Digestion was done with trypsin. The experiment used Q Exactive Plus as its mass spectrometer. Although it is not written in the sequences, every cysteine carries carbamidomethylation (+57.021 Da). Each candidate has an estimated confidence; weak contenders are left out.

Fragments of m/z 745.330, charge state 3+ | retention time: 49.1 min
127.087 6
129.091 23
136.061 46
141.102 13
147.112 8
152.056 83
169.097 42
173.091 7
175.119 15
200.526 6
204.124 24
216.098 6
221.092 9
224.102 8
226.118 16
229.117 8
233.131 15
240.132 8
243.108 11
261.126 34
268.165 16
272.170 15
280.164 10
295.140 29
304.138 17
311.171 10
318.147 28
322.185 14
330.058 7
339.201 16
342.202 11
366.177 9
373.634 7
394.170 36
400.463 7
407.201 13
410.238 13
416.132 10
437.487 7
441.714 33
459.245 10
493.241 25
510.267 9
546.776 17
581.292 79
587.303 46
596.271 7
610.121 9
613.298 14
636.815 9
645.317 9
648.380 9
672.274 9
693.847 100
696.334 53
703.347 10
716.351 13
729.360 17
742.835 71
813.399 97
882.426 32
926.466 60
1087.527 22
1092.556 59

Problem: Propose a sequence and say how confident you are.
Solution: AGNPAVAAPQS[+79.9663]PLS[+79.9663]PEGAHFR
How sure: 99%

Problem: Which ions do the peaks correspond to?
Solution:
m/z 175.119: y1
m/z 240.132: internal-AAP
m/z 243.108: b3
m/z 268.165: internal-PAV
m/z 322.185: y2
m/z 339.201: internal-PAVA
m/z 394.170: b5-NH3
m/z 407.201: y7 2+
m/z 410.238: internal-PAVAA
m/z 441.714: y8-H3PO4 2+
m/z 459.245: y3
m/z 493.241: b6-NH3
m/z 510.267: b6
m/z 546.776: y10-H3PO4 2+
m/z 587.303: y5
m/z 716.351: y6
m/z 742.835: y13-H3PO4 2+
m/z 813.399: y7
m/z 882.426: y8-H3PO4
m/z 1092.556: y10-H3PO4

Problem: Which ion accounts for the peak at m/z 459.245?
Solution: That peak, m/z 459.245, is y3: the last 3 residues (HFR), charge 1+.

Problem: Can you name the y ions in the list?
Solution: y1, y2, y3, y5, y6 and y7.

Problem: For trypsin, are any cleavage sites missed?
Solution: Count: 0.